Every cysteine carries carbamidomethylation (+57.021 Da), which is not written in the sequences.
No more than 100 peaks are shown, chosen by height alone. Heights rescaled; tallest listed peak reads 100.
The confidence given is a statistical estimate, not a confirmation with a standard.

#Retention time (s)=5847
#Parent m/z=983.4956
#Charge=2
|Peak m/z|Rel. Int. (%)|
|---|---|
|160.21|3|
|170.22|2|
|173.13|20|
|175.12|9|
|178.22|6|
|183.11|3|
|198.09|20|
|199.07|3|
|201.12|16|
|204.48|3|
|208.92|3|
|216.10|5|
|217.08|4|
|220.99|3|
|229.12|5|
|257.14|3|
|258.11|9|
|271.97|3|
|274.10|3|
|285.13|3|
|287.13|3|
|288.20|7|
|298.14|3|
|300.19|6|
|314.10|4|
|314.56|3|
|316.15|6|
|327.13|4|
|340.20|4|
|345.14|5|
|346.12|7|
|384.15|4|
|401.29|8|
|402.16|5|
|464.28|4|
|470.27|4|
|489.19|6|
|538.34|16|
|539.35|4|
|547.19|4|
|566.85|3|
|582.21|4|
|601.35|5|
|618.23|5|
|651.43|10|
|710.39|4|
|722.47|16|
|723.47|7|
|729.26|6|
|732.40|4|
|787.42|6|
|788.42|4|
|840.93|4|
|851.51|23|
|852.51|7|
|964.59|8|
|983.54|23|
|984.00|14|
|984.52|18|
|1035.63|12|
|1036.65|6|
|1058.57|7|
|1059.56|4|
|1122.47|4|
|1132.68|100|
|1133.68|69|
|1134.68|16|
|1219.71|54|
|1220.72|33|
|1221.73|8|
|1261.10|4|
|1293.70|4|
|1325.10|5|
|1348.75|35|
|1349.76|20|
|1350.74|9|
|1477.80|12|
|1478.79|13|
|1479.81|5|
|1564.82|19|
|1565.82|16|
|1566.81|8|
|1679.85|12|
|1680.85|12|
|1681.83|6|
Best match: GSAADSEESPAIEAIHLLR
Match confidence: 99%
Mods: none
Elemental formula: C83H136N24O31
Calculated mass: 1964.9803 Da
Precursor mass error: -1.9 ppm
Protein's organism: Homo sapiens
What each peak is:
y1: 175.12
y2: 288.20
y3: 401.29
y4: 538.34
y5: 651.43
y6: 722.47
y7: 851.51
y8: 964.59
y9: 1035.63
y10: 1132.68
y10 2+: 566.85
y11: 1219.71
y12: 1348.75
y13: 1477.80
y14: 1564.82
y15: 1679.85
b3: 216.10
b4: 287.13
b5: 402.16
b6: 489.19
b7: 618.23
y11-H2O 2+: 601.35
b3-H2O: 198.09
b5-H2O: 384.15
b8-H2O: 729.26
int SE-H2O: 199.07
int SE: 217.08
int AAD: 258.11
int ADS: 274.10
int SAAD: 345.14
int SEE: 346.12
y4 13C: 539.35
y6 13C: 723.47
y7 13C: 852.51
y10 13C: 1133.68
y10 13C2: 1134.68
y11 13C: 1220.72
y11 13C2: 1221.73
y12 13C: 1349.76
y13 13C: 1478.79
y14 13C: 1565.82
y14 13C2: 1566.81
y15 13C: 1680.85

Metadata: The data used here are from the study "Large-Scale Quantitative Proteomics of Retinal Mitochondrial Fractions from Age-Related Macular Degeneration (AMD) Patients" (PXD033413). Sample: Homo sapiens. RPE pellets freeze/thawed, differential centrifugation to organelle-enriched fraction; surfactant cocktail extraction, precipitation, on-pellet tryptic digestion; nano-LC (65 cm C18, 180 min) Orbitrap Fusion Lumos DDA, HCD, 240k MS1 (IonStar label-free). Proteolysis: trypsin. MS/MS acquired on Orbitrap Fusion Lumos.